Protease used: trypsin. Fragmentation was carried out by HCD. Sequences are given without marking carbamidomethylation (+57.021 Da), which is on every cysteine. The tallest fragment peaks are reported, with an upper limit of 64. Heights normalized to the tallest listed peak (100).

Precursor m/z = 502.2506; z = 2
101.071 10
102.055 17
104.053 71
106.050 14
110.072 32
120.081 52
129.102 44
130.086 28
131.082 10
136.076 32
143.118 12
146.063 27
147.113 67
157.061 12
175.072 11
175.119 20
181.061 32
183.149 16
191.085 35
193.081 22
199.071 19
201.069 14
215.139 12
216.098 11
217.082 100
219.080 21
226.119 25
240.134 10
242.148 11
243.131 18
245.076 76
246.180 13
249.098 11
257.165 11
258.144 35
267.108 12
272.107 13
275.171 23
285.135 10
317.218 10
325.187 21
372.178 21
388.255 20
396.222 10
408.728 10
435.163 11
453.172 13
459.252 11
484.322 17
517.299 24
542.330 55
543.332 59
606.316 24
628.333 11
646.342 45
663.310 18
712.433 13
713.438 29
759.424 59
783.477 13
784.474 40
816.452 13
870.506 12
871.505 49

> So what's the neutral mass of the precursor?
The neutral mass is 1002.487 Da, from (m/z − 1.00728) × 2.

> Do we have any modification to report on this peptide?
No, none to report.

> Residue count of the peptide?
Its length is 8 residues.

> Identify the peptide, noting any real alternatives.
DELEELQK - 99%

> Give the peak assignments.
| m/z | ion |
|---|---|
| 101.07 | Imm-Q |
| 102.06 | Imm-E |
| 129.10 | y1-H2O |
| 130.09 | y1-NH3 |
| 147.11 | y1 |
| 217.08 | a2 |
| 245.08 | b2 |
| 258.14 | y2-NH3 |
| 275.17 | y2 |
| 372.18 | int(ELE) |
| 388.26 | y3 |
| 517.30 | y4 |
| 628.33 | y5-H2O |
| 646.34 | y5 |
| 759.42 | y6 |